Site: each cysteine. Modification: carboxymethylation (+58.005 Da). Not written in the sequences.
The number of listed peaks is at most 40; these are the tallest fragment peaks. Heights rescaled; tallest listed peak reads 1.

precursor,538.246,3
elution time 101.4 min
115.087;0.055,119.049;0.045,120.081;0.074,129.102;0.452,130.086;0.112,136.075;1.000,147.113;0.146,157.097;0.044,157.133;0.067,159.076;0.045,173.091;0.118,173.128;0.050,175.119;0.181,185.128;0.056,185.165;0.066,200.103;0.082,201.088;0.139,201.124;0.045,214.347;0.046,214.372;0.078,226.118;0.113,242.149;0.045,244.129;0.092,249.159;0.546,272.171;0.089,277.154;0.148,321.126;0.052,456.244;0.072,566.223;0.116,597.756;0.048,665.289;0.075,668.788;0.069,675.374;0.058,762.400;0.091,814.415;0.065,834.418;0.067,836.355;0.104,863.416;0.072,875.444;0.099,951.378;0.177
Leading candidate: YLAADKDGNVTCER
Match probability: 0.99
Calculated mass: 1611.7199 Da; Stretches of unproven order: Y1-L2, D5-K6, G8-N9, T11-E13
Peak identities: y1 at 175.119, y4 at 566.223, y5 at 665.289, y7 at 836.355, y8 at 951.378, y10(2+) at 597.756, y12(2+) at 668.788, b2 at 277.154, a2 at 249.159, internal LA-28 at 157.133, internal VT-28 at 173.128, internal LA at 185.128, internal VT at 201.124, internal DK at 244.129, Imm-Y at 136.075

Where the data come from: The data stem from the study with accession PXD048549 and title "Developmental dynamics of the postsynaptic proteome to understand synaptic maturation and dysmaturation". Species listed for the study: Callithrix jacchus and Mus musculus. Recorded for this sample: health: normal; time: adult; extract: postsynaptic density fraction. Enzyme used for proteolysis: trypsin. Spectra were acquired by HCD fragmentation; the instrument was Q Exactive HF-X.